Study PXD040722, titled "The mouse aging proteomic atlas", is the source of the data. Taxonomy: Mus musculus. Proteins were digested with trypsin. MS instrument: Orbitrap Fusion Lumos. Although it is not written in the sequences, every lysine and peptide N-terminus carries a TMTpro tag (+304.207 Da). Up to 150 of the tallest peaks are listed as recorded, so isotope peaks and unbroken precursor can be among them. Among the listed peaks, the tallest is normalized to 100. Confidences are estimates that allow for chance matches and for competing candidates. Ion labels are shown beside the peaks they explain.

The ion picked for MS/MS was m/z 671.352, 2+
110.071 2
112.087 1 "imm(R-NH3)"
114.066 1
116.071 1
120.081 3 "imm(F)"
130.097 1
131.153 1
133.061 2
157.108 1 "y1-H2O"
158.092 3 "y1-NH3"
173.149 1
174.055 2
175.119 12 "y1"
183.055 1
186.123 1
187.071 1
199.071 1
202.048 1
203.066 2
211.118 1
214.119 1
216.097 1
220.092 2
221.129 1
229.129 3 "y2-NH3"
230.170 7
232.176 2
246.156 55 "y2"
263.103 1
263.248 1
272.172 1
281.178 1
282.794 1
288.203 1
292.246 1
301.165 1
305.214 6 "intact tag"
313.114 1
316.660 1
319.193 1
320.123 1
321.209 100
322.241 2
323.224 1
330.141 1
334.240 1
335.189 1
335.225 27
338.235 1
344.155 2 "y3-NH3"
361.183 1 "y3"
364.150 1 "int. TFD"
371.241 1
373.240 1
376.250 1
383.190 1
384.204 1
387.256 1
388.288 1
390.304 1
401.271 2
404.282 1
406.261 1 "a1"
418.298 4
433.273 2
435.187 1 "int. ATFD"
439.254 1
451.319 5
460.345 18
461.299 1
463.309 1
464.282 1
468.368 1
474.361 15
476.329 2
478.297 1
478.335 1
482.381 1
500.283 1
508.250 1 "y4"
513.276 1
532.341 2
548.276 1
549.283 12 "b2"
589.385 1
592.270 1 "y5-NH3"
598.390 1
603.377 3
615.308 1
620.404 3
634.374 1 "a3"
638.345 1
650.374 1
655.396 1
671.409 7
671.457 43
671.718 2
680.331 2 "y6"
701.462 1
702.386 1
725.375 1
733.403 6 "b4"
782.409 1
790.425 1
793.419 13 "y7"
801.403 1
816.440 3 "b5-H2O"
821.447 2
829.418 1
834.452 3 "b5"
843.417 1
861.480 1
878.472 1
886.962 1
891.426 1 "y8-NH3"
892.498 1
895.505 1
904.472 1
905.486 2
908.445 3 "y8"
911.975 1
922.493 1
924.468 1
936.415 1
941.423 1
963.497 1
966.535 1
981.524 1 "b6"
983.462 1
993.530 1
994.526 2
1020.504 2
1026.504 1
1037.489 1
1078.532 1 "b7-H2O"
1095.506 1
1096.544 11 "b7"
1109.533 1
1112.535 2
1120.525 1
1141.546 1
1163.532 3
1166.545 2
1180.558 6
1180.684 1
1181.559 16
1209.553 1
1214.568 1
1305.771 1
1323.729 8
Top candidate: EDIATFDAR 99%
Modified residues: only the fixed ones; Elemental formula: C52[13C]7H93N13[15N]2O20; Bonds covered: 8 of 8; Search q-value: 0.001; From protein: Cytoplasmic dynein 2 heavy chain 1 (Dync2h1, Q45VK7); Residues: 3044-3052; Species: Mus musculus; Neutral mass: 1340.689 Da; Residues whose order the peaks leave open: none